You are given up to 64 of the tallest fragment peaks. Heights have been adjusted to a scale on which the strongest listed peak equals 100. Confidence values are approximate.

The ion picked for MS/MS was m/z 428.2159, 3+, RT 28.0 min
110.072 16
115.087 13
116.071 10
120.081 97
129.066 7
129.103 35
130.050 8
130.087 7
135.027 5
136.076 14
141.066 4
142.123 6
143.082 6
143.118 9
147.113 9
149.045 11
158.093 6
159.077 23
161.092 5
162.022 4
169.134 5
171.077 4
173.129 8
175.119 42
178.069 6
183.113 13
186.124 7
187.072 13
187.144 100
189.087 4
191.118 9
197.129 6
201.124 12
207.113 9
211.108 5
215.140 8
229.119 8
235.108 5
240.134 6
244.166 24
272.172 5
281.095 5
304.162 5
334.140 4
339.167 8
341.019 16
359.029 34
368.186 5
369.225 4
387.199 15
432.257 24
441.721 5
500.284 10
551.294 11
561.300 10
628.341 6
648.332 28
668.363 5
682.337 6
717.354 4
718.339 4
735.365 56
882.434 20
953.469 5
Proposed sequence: TLDAFSSEKER (very high, 99%)
Modified residues: none
Precursor error: +4.5 ppm
Cleavages seen: 9 of 10
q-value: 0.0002
From protein: Serine/threonine-protein phosphatase CPPED1 (Cpped1, Q8BFS6)
Location: 17-27
Taxon: Mus musculus
Measured neutral mass: 1281.626 Da
Stretches of unproven order: T1-L2
Explained peaks: 120.081 = Imm-F; 158.093 = y1-NH3; 159.077 = int. DA-CO; 175.119 = y1; 187.072 = int. DA; 187.144 = a2; 197.129 = b2-H2O; 201.124 = int. LD-CO; 207.113 = int. FS-CO; 215.140 = b2; 229.119 = int. LD; 235.108 = int. FS; 304.162 = y2; 334.140 = int. DAF; 368.186 = y6++; 432.257 = y3; 441.721 = y7++; 561.300 = y4; 648.332 = y5; 717.354 = y6-H2O; 718.339 = y6-NH3; 735.365 = y6; 882.434 = y7; 953.469 = y8

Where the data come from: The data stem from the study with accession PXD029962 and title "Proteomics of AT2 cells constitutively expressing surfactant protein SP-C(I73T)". The origin of the sample is Mus musculus. Conditions of this sample: strain: C57BL/6J; material: isolated lung alveolar type 2 cells; genotype: Sftpc I73T knock-in with Emc3 deletion in AT2 cells (I73T/CreERT;Emc3 flox/flox). Proteins were digested with trypsin. Mass spectrometer Q Exactive HF, fragmentation HCD.